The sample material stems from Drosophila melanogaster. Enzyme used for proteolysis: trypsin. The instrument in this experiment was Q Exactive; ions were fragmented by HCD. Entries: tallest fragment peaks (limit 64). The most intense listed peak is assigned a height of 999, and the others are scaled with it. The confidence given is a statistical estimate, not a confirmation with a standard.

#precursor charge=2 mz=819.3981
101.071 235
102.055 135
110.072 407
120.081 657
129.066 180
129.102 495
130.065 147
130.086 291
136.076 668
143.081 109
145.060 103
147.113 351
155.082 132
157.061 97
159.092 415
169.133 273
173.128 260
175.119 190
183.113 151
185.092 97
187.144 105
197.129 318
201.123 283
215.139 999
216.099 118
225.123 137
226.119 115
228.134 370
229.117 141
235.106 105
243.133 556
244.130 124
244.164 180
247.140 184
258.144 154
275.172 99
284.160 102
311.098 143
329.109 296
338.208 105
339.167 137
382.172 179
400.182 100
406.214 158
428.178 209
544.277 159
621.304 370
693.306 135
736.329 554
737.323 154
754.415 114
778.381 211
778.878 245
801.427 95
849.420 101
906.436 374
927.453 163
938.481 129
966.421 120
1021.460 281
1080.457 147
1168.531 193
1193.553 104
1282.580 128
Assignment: EILNFDGLN(+0.98)SQMQK
Estimated probability: 99%
Molecular formula: C70H112N18O25S
Calculated mass: 1636.7767 Da
Error: +3.0 ppm
Matched intensity: 44%
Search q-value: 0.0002
Species: Drosophila melanogaster
Observed mass: 1636.782 Da
Annotation: 147.113 -> y1+; 275.172 -> y2+; 406.214 -> y3+; 621.304 -> y5+; 736.329 -> y6+; 849.420 -> y7+; 906.436 -> y8+; 1021.460 -> y9+; 1168.531 -> y10+; 1282.580 -> y11+; 243.133 -> b2+; 129.102 -> y1-H2O+; 130.086 -> y1-NH3+; 258.144 -> y2-NH3+; 225.123 -> b2-H2O+; 338.208 -> b3-H2O+; 102.055 -> a1+; 215.139 -> a2+; 101.071 -> immonium Q; 120.081 -> immonium F